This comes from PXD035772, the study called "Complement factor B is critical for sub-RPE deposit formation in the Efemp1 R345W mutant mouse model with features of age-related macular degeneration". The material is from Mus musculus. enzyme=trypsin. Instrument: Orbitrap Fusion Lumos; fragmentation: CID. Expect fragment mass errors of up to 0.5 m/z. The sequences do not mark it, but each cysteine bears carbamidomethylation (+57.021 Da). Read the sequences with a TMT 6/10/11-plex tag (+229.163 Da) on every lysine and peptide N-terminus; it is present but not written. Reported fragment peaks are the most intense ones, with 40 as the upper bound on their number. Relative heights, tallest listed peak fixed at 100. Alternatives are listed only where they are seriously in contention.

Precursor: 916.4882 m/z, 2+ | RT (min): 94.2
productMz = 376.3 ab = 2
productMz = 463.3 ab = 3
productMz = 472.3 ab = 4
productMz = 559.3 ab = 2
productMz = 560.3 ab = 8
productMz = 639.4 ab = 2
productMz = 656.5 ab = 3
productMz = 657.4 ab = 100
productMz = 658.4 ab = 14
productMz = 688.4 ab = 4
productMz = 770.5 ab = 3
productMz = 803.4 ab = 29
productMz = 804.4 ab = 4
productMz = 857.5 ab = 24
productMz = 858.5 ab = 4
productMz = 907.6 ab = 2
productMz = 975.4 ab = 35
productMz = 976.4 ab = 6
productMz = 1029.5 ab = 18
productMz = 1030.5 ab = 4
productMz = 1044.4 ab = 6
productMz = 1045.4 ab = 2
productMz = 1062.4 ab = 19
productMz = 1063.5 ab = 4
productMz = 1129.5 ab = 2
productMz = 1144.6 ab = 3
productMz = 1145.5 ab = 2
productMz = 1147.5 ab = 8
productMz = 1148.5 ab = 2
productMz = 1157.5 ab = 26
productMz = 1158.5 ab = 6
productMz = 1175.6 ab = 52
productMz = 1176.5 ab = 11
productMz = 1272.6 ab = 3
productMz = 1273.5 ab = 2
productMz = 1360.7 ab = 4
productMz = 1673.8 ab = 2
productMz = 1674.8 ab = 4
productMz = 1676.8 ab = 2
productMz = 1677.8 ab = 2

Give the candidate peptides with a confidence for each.
LESEDGDSIPPSK (high)

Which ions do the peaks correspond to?
ion	m/z
y1+	376.3
y2+	463.3
y3+	560.3
y4+	657.4
y5+	770.5
y6+	857.5
y8+	1029.5
y9+	1144.6
y11+	1360.7
b2+	472.3
b3+	559.3
b4+	688.4
b5+	803.4
b7+	975.4
b8+	1062.4
b9+	1175.6
b10+	1272.6
y4-H2O+	639.4
b8-H2O+	1044.4
b9-H2O+	1157.5
a9+	1147.5
precursor-H2O++	907.6
y4+ isotope	658.4
b5+ isotope	804.4
y6+ isotope	858.5
b7+ isotope	976.4
y8+ isotope	1030.5
b8+ isotope	1063.5
y9+ isotope	1145.5
b9-H2O+ isotope	1158.5
b9+ isotope	1176.5
b10+ isotope	1273.5

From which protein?
Phosducin (Pdc, Q9QW08), residues 34 to 46.

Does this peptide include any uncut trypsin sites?
There are none.

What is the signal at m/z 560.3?
m/z 560.3 is y3+: the last 3 residues (PSK), charge 1+.

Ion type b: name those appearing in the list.
b2, b3, b4, b5, b7, b8, b9 and b10.